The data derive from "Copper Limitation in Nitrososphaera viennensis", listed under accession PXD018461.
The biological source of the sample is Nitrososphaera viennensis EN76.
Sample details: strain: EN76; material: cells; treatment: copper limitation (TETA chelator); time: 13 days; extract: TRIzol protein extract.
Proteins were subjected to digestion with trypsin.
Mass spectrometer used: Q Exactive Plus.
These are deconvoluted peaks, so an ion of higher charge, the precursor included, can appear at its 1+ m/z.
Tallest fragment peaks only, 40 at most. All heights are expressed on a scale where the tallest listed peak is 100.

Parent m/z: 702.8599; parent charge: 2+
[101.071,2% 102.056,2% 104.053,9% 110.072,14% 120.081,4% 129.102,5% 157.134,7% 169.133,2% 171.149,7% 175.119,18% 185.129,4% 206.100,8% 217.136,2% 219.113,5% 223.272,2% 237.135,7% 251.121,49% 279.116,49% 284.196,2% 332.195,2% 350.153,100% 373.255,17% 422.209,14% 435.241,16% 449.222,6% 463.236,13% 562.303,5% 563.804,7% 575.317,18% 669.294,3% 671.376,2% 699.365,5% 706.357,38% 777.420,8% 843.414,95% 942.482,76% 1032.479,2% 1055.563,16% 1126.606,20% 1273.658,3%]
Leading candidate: MFAIVHMSDVVR - 99%
Monoisotopic mass: 1403.7054 Da | Share of listed intensity explained: 92% | Cleavages seen: 9 of 11 | Protein match: DNA-directed RNA polymerase subunit Rpo7 (rpoE', A0A060HG43) | Position in protein: 7-18 | Observed mass: 1403.705 Da
Ions assigned:
m/z 104.053: imm M
m/z 110.072: imm H
m/z 120.081: imm F
m/z 157.134: int. AI-CO
m/z 175.119: y1
m/z 185.129: int. AI
m/z 219.113: int. FA
m/z 237.135: int. VH
m/z 251.121: a2
m/z 279.116: b2
m/z 284.196: int. AIV
m/z 332.195: int. FAI
m/z 350.153: b3
m/z 373.255: y3
m/z 422.209: y7 2+
m/z 435.241: a4
m/z 463.236: b4
m/z 562.303: b5
m/z 563.804: y10 2+
m/z 575.317: y5
m/z 699.365: b6
m/z 706.357: y6
m/z 843.414: y7
m/z 942.482: y8
m/z 1032.479: b9
m/z 1055.563: y9
m/z 1126.606: y10
m/z 1273.658: y11